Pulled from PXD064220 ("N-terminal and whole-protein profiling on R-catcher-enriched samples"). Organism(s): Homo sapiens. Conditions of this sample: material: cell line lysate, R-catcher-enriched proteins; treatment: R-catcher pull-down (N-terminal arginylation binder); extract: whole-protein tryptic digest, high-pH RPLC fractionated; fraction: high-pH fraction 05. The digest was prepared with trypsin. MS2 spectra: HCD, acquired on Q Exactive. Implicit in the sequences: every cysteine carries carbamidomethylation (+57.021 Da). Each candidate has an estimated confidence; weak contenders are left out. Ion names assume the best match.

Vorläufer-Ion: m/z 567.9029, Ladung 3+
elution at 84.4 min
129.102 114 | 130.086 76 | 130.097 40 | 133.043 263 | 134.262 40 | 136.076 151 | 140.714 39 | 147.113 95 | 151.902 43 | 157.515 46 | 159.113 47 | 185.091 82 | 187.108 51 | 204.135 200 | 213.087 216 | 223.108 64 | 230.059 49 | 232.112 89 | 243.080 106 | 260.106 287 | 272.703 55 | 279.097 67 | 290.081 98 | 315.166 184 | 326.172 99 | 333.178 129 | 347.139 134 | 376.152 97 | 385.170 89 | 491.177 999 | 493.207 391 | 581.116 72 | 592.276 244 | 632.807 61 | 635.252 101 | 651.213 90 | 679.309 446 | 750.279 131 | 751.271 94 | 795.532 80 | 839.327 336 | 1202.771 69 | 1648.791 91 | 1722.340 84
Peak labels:
- 147.113: y(1) +K
- 204.135: y(2) +G
- 333.178: y(3) +E
- 493.207: y(4) +C
- 592.276: y(5) +V
- 679.309: y(6) +S
- 260.106: b(2) +VC
- 635.252: b(5) +PDY
- 750.279: b(6) +D
- 129.102: y(1)-H2O
- 130.086: y(1)-NH3
- 187.108: y(2)-NH3
- 315.166: y(3)-H2O
- 232.112: a(2)
- 185.091: int. PD-CO
- 213.087: int. PD
- 279.097: int. DY
- 290.081: int. CE
- 347.139: int. CSV
- 376.152: int. PDY
- 491.177: int. PDYD
- 133.043: immonium C(cam)
- 136.076: immonium Y
Shortlist:
1) VCPDYDLCSVCEGK | very strong
Monoisotopic mass: 1700.6844 Da | Precursor error: +1.4 ppm | Cleavages seen: 9 of 13 | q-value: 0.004 | Source protein: Sequestosome-1 (SQSTM1, Q13501) | Species: Homo sapiens | Observed mass: 1700.687 Da | Termini: one end was not made by the enzyme